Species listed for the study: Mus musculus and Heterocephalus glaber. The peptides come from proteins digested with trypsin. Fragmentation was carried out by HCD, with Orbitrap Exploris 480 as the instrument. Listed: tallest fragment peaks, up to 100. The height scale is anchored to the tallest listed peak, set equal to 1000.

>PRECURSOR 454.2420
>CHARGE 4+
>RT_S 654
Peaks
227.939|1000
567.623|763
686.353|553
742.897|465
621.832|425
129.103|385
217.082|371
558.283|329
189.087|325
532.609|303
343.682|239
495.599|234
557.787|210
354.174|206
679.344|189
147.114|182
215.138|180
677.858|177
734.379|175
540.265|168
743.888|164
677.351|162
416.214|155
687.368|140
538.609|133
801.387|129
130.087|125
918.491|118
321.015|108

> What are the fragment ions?
129.10 -> y1-H2O+, 130.09 -> y1-NH3+, 147.11 -> y1+, 189.09 -> int SE-CO, 217.08 -> int SE, 343.68 -> y6++, 416.21 -> y4+, 495.60 -> y13+++, 538.61 -> y14+++, 557.79 -> y10++, 567.62 -> y15+++, 621.83 -> b11++, 677.35 -> y12-H2O++, 677.86 -> y12-H2O++ iso1, 686.35 -> y6+, 734.38 -> y13-NH3++, 742.90 -> y13++, 801.39 -> y7+

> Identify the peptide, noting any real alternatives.
1. ISELEKGQKDNRPGDK: firm, 99%